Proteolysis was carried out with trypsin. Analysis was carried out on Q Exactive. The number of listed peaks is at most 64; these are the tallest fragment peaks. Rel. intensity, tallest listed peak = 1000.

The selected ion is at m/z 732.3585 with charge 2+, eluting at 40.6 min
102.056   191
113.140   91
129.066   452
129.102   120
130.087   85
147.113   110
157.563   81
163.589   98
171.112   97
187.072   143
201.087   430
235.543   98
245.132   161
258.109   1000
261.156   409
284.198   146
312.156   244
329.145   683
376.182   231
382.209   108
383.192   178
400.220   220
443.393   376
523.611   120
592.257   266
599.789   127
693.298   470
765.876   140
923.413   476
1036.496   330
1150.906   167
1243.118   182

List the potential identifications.
- AGEAVIMVTSEDGGK (prob. 0.99)

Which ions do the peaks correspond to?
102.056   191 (imm(E))
113.140   91 (none)
129.066   452 (b2)
129.102   120 (y1-H2O)
130.087   85 (y1-NH3)
147.113   110 (y1)
157.563   81 (none)
163.589   98 (none)
171.112   97 (internal-AV)
187.072   143 (internal-GE)
201.087   430 (internal-EA)
235.543   98 (none)
245.132   161 (internal-IM)
258.109   1000 (b3)
261.156   409 (y3)
284.198   146 (internal-AVI)
312.156   244 (none)
329.145   683 (b4)
376.182   231 (y4)
382.209   108 (none)
383.192   178 (none)
400.220   220 (none)
443.393   376 (none)
523.611   120 (none)
592.257   266 (y6)
599.789   127 (none)
693.298   470 (y7)
765.876   140 (none)
923.413   476 (y9)
1036.496   330 (y10)
1150.906   167 (none)
1243.118   182 (none)

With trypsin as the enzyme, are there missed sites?
Zero.